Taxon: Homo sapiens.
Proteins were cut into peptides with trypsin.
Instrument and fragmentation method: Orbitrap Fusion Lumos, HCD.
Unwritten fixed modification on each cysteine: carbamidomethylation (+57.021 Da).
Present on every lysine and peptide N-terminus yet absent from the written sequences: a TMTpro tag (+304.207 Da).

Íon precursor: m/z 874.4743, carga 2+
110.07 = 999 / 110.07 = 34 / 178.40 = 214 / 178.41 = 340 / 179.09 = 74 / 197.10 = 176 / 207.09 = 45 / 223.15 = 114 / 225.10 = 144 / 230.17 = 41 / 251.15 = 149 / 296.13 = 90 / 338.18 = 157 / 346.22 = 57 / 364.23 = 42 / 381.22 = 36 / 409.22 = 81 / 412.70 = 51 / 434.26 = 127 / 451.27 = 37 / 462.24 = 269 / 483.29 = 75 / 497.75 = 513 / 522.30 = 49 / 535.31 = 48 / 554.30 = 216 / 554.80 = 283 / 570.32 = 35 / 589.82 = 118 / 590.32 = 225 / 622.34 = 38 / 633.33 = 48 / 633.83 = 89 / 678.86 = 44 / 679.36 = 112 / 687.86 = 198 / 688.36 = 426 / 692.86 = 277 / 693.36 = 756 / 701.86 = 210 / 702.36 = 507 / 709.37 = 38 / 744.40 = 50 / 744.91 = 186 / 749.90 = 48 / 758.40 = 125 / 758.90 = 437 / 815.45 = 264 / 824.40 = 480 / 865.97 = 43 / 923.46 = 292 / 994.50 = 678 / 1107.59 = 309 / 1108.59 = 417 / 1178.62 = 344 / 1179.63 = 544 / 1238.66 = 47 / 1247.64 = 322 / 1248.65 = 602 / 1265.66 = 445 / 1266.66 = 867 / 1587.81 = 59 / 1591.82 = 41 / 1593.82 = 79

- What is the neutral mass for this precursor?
  Neutral mass = 2 × (m/z − 1.00728) = 1746.934 Da.

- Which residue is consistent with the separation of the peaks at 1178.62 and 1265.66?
  They sit 87.04 apart, and that matches serine (S) (residue mass 87.03).

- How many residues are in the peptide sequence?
  Length: 14 residues.

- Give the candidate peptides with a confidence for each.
  ETSSDVALASHILT - 0.99

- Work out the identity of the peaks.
  - H immonium, 110.07
- internal ASH, 296.13
- internal SHI, 338.18
- internal HIL, 364.23
- internal LASH, 409.22
- b1, 434.26
- internal SHIL, 451.27
- y4, 483.29
- b2, 535.31
- y11-H2O 2+, 554.80
- y5, 570.32
- b3, 622.34
- b11-H2O 2+, 692.86
- b11 2+, 701.86
- b4, 709.37
- b12 2+, 758.40
- b5, 824.40
- b6, 923.46
- b7, 994.50
- b8, 1107.59
- b8 isotope, 1108.59
- b9, 1178.62
- b10-H2O, 1247.64
- b10, 1265.66

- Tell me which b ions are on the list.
  b1, b2, b3, b4, b5, b6, b7, b8, b9, b10, b11 and b12.